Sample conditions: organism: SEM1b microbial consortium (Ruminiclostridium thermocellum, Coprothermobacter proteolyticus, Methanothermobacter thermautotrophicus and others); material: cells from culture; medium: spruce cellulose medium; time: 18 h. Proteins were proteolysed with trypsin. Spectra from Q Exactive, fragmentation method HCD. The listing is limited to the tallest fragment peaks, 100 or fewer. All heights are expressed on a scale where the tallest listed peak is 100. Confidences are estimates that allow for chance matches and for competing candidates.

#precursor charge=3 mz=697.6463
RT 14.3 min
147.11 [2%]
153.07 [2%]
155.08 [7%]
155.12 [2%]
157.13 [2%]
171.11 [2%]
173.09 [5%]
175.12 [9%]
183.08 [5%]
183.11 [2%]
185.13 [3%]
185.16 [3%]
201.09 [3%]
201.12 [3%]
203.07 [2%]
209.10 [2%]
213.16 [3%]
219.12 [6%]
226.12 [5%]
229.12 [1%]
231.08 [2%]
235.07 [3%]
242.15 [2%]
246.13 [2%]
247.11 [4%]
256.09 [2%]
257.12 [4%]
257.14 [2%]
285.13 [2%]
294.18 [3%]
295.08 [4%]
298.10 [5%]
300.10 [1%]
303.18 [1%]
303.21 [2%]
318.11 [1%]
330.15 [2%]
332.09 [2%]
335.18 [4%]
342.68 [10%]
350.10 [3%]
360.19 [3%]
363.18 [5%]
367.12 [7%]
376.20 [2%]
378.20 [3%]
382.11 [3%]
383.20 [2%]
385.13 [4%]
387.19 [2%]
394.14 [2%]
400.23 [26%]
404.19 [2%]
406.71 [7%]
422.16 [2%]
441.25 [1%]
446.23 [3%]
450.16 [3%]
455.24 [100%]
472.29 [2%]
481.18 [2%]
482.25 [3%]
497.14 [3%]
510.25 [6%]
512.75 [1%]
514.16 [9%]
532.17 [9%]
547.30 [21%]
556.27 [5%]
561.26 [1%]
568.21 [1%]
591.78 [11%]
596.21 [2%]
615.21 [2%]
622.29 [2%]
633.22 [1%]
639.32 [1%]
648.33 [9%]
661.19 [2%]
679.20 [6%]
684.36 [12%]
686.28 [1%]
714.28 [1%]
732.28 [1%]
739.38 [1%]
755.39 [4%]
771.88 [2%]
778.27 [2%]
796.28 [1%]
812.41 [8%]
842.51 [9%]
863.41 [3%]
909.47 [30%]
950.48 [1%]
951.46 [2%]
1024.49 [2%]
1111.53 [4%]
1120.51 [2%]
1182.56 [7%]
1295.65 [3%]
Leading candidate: EADSM[Oxidation]M[Oxidation]VIASDPGAHFPQR - 99%
Mods: oxidation on M5 and oxidation on M6 | Formula: C87H135N25O31S2 | Calculated monoisotopic mass: 2089.9197 Da | Intensity explained: 79% | Cleavages seen: 13 of 18 | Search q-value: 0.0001 | Neutral mass: 2089.917 Da
Assignments: 455.24: y8++; 909.47: y8; 400.23: y3; 547.30: y4; 684.36: y5; 591.78: y11++; 342.68: y5++; 175.12: y1; 532.17: b5-H2O; 648.33: y12++; 812.41: y7; 155.08: internal-PG; 406.71: y7++; 1182.56: y11; 679.20: b6-H2O; 510.25: internal-HFPQ; 219.12: internal-M[Oxidation]V-CO; 183.08: b2-H2O; 363.18: internal-PGAH; 173.09: a2; 226.12: internal-PQ; 298.10: b3-H2O; 556.27: y10++; 1111.53: y10; 247.11: internal-M[Oxidation]V; 755.39: y6; 385.13: b4-H2O; 295.08: internal-M[Oxidation]M[Oxidation]; 378.20: y6++; 360.19: internal-M[Oxidation]VI; 185.13: internal-IA; 382.11: internal-SM[Oxidation]M[Oxidation]; 350.10: internal-DSM[Oxidation]; 185.16: internal-VI-CO; 235.07: internal-SM[Oxidation]; 497.14: internal-DSM[Oxidation]M[Oxidation]; 201.09: b2; 213.16: internal-VI; 1295.65: y12; 285.13: internal-HF; 778.27: b7-H2O; 157.13: internal-IA-CO; 481.18: internal-SM[Oxidation]M[Oxidation]V; 394.14: internal-M[Oxidation]M[Oxidation]V; 1024.49: y9; 383.20: y3-NH3; 257.14: internal-HF-CO; 387.19: internal-IASD; 332.09: internal-DSM[Oxidation]-H2O; 203.07: internal-DS; 209.10: internal-AH; 633.22: b6-CH4SO; 303.18: y2; 732.28: b7-CH4SO; 796.28: b7; 512.75: y9++; 639.32: y12-H2O++